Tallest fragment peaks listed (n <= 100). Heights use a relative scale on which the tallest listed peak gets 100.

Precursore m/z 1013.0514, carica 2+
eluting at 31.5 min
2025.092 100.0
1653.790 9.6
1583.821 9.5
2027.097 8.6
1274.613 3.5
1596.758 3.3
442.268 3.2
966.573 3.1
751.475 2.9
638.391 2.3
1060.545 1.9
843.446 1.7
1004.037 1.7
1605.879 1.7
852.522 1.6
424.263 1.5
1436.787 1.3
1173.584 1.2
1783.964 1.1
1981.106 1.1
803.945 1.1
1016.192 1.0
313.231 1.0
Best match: LGAVTPVITNPDENLSLSGK
Conf.: fairly high
Mods: none; Formula: C88H149N23O31; Monoisotopic mass: 2024.0790 Da; Mass error: +4.6 ppm; Explained intensity: 80%; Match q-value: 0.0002; Order not fixed by the main ion series: L1-A3, V4-T5, P6-V7, P11-K20
Annotated peaks:
b5-H2O+	424.263
b5+	442.268
b7+	638.391
b8+	751.475
b9+	852.522
b10+	966.573
precursor-H2O++	1004.037
y11+	1173.584
y12+	1274.613
y15+	1583.821
y17+	1783.964
precursor+	2025.092

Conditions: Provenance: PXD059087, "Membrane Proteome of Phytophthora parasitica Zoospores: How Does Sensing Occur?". Biological source: Phytophthora nicotianae. Sample details: material: zoospore flagella membrane fraction; time: zoospore stage; medium: V8 liquid medium, then 2% water agar for 7 days, zoospores released in water; extract: membrane-enriched (Mem-PER), SDS-PAGE gel band in-gel tryptic digest. Protease used: trypsin. The spectra were recorded on timsTOF Pro.